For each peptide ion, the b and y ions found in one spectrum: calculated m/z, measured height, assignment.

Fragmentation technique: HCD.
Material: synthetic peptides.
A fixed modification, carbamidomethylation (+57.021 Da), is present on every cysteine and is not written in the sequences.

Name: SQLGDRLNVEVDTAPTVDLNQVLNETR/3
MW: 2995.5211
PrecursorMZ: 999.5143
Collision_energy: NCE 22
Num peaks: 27
276.167 5 y2
405.209 5 y3
519.252 13 y4
606.323 5 b11 2+
632.336 11 y5
663.836 8 b12 2+
714.360 21 b13 2+
731.405 5 y6
749.878 100 b14 2+
785.415 8 y14 2+
848.929 3 b16 2+
859.463 5 y7
955.976 3 b18 2+
973.506 11 y8
983.527 5 b9
1069.540 3 b20 2+
1086.590 5 y9
1112.569 5 b10
1133.569 11 b21 2+
1183.103 8 b22 2+
1201.617 16 y10
1211.638 5 b11
1239.645 5 b23 2+
1326.665 5 b12
1361.188 3 b25 2+
1427.713 5 b13
1498.750 87 b14

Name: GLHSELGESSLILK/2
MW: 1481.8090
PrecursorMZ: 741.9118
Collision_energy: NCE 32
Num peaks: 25
147.113 91 y1
171.113 9 b2
260.197 84 y2
308.172 100 b3
373.281 25 y3
395.204 30 b4
412.201 6 b8 2+
486.365 7 y4
499.233 7 b10 2+
524.246 36 b5
555.775 6 b11 2+
573.397 6 y5
637.330 30 b6
656.859 98 y12 2+
660.429 18 y6
713.401 6 y13 2+
789.472 9 y7
823.394 18 b8
846.493 57 y8
959.577 40 y9
997.458 21 b10
1088.620 30 y10
1110.543 25 b11
1175.652 70 y11
1223.627 25 b12

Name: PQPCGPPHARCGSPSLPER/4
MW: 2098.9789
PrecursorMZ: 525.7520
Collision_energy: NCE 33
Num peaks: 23
175.119 24 y1
201.111 6 y3 2+
226.119 57 b2
349.695 8 y6 2+
401.214 41 y3
514.298 4 y4
520.928 11 y14 3+
539.935 5 y15 3+
540.224 11 b5
579.788 3 y10 2+
593.279 23 y16 3+
601.330 9 y5
615.306 21 y11 2+
625.630 100 y17 3+
683.836 19 y12 2+
698.383 21 y6
701.809 4 b13 2+
732.362 43 y13 2+
780.889 23 y14 2+
793.851 9 b15 2+
809.399 78 y15 2+
889.415 55 y16 2+
1002.467 4 y9

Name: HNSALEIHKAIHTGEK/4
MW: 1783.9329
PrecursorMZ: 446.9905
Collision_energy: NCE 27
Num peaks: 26
147.113 36 y1
252.109 36 b2
286.145 18 y5 2+
333.177 18 y3
340.858 45 y9 3+
378.552 55 y10 3+
410.178 64 b4
434.225 82 y4
442.253 64 y8 2+
451.246 91 b12 3+
451.728 18 b8 2+
459.261 18 y12 3+
484.928 27 b13 3+
510.783 100 y9 2+
511.951 27 y14 3+
523.262 55 b5
546.950 73 b15 3+
549.965 18 y15 3+
567.325 36 y10 2+
571.283 27 y5
631.846 36 y11 2+
652.305 100 b6
688.388 27 y12 2+
723.907 18 y13 2+
755.405 27 y7
765.389 27 b7

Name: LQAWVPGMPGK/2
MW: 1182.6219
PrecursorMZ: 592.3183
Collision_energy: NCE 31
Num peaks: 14
147.113 4 y1
204.134 7 y2
242.150 50 b2
301.187 48 y3
313.187 23 b3
432.228 3 y4
489.249 3 y5
499.266 5 b4
586.302 100 y6
598.335 4 b5
685.370 19 y7
871.449 13 y8
883.449 1 b8
942.487 37 y9

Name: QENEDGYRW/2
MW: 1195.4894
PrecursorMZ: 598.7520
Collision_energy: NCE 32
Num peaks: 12
205.097 10 y1
258.108 11 b2
361.198 27 y2
372.151 3 b3
496.707 42 b8 2+
524.262 13 y3
581.283 100 y4
696.310 65 y5
825.353 28 y6
836.306 2 b7
939.396 66 y7
1068.438 13 y8

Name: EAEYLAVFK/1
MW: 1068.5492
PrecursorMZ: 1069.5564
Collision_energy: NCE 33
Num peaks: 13
147.113 27 y1
201.087 35 b2
294.181 71 y2
330.130 100 b3
393.250 46 y3
464.287 59 y4
493.193 49 b4
577.371 25 y5
606.277 55 b5
677.314 80 b6
740.434 17 y6
776.383 15 b7
869.477 5 y7

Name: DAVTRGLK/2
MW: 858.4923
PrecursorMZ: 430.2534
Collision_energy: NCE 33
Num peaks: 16
147.113 30 y1
187.071 40 b2
260.197 4 y2
286.140 4 b3
287.687 2 y5 2+
317.218 5 y3
337.221 31 y6 2+
372.740 31 y7 2+
387.187 1 b4
473.319 7 y4
543.289 4 b5
574.367 100 y5
600.310 14 b6
673.436 80 y6
713.394 17 b7
744.473 5 y7